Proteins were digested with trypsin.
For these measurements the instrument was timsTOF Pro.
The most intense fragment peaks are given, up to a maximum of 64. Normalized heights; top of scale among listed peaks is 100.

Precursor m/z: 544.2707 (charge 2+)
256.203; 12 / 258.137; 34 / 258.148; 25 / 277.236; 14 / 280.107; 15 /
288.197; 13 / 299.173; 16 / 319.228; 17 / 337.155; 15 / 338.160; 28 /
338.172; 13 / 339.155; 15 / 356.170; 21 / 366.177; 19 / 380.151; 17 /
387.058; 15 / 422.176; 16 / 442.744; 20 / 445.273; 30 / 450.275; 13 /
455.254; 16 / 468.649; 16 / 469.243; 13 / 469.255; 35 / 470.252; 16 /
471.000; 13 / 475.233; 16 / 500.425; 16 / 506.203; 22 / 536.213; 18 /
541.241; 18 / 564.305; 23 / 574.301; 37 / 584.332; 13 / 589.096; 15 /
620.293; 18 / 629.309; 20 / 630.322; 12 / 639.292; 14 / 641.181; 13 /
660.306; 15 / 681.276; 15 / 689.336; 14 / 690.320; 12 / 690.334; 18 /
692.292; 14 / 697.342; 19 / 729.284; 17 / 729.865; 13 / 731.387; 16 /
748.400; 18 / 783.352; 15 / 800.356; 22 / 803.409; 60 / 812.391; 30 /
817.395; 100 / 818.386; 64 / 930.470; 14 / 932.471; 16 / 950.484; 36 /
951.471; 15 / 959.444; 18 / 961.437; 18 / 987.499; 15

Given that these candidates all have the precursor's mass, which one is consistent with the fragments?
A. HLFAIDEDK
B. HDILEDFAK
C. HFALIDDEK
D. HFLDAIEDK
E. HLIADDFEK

Option: C; peptide: HFALIDDEK.

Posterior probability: 99%
Fragment ions:
803.409	y7
950.484	y8
469.255	b4
812.391	b7
338.160	b3-H2O
258.148	y2-H2O
506.203	y4
356.170	b3
932.471	y8-H2O